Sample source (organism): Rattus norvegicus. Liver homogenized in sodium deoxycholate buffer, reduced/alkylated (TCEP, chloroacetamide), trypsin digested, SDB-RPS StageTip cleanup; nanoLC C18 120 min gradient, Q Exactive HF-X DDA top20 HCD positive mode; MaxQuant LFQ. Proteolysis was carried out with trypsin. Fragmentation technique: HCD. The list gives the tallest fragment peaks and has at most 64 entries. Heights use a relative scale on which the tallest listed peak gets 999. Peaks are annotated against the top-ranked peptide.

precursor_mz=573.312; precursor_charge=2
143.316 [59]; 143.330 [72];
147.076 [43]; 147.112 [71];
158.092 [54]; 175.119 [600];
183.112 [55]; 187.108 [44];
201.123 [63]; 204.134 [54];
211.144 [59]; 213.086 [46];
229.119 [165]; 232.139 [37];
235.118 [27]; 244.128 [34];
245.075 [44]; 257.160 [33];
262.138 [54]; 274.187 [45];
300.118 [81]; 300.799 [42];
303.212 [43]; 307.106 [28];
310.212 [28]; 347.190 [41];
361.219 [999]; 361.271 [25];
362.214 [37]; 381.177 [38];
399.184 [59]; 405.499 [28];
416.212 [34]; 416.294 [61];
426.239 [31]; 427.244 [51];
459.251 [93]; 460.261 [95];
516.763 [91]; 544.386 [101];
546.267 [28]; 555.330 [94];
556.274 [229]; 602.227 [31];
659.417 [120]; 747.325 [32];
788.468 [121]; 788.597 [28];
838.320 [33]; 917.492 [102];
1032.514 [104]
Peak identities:
175.119 y1 +R
303.212 y2 +K
416.294 y3 +L
544.386 y4 +K
659.417 y5 +D
788.468 y6 +E
917.492 y7 +E
459.251 y7++
1032.514 y8 +D
516.763 y8++
229.119 b2 +LD
602.227 b5 +EED
158.092 y1-NH3
201.123 a2
Peptide call: LDEEDKLKR (confident, 99%)
Chemical formula: C48H84N14O18
Monoisotopic mass: 1144.6088 Da
Explained intensity: 38%
Bond coverage: 8 of 8
Organism: Rattus norvegicus
Observed mass: 1144.609 Da
Order taken from the database: none